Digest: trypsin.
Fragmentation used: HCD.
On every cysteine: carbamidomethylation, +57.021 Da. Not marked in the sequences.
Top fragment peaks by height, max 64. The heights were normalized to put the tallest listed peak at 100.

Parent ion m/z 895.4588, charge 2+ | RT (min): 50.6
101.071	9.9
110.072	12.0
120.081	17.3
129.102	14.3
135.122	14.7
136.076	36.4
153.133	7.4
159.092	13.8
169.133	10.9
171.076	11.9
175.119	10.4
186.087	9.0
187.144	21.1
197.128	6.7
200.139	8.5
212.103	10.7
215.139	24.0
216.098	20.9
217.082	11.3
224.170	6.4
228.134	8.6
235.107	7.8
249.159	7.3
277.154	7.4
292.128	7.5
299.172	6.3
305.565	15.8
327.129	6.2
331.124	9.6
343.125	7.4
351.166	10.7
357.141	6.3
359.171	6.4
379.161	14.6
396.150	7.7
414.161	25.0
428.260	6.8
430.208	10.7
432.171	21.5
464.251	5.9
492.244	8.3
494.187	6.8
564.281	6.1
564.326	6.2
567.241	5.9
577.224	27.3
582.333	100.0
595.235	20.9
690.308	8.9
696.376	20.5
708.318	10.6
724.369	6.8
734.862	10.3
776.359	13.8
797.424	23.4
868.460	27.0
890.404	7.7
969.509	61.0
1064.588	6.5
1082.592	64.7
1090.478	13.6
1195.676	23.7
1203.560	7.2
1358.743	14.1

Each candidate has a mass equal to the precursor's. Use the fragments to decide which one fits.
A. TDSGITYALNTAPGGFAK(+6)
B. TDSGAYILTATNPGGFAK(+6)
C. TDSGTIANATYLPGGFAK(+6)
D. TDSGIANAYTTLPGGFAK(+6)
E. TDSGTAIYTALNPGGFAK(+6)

The answer is B. b and y ions that find a matching peak: 6 for A, 15 for B, 5 for C, 5 for D and 6 for E.

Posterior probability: 0.99
Labelled peaks: F immonium (120.081); y1-H2O (135.122); Y immonium (136.076); y1 (153.133); internal-LT-CO (187.144); internal-LT-H2O (197.128); internal-NP (212.103); internal-LT (215.139); internal-TN (216.098); b2 (217.082); y2 (224.170); internal-AY (235.107); internal-YI-CO (249.159); internal-YI (277.154); internal-GAY (292.128); internal-DSGA (331.124); b4-H2O (343.125); internal-PGGF (359.171); internal-SGAY (379.161); b5-H2O (414.161); y4 (428.260); internal-PGGFA (430.208); b5 (432.171); a6 (567.241); b6-H2O (577.224); y6 (582.333); b6 (595.235); b7-H2O (690.308); y7 (696.376); b7 (708.318); y8 (797.424); y9 (868.460); y10 (969.509); y11-H2O (1064.588); y11 (1082.592); y12 (1195.676); y13 (1358.743)